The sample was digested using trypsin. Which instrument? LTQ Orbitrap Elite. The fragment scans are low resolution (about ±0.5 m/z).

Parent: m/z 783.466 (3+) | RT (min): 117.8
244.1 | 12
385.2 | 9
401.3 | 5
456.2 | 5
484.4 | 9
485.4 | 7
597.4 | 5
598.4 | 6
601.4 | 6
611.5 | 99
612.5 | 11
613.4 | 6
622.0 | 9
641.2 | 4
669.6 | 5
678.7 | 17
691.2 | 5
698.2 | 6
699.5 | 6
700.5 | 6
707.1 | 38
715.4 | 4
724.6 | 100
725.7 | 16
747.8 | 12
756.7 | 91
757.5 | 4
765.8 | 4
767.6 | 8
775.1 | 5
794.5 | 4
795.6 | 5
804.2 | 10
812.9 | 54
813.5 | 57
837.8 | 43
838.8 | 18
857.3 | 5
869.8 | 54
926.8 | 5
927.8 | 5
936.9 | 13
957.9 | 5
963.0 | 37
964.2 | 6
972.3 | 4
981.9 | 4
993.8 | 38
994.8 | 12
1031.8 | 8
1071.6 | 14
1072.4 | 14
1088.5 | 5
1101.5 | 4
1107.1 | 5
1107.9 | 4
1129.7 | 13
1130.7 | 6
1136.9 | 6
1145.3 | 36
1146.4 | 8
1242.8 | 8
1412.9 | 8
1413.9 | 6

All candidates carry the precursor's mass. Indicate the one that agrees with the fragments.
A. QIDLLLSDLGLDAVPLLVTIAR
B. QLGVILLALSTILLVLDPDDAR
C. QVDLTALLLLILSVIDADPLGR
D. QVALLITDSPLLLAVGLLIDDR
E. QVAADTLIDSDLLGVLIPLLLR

The peptide is QVAADTLIDSDLLGVLIPLLLR (E). Compare the matched b and y ions: 4 for A, 1 for B, 4 for C, 2 for D and 14 for E.

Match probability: 0.99
Peaks accounted for: 724.6: y6; 611.5: y5; 756.7: b15++; 812.9: b16++; 869.8: b17++; 837.8: y7; 993.8: y9; 707.1: b14++; 838.8: y7 M+1; 678.7: b13++; 725.7: y6 M+1; 936.9: y8; 1129.7: b11; 994.8: y9 M+1; 747.8: b15-H2O++; 612.5: y5 M+1; 804.2: b16-H2O++; 622.0: b12++; 1412.9: b14; 1242.8: b12; 698.2: b14-H2O++; 1413.9: b14 M+1; 699.5: b7; 1130.7: b11 M+1; 669.6: b13-H2O++; 795.6: b8-NH3; 794.5: b8-H2O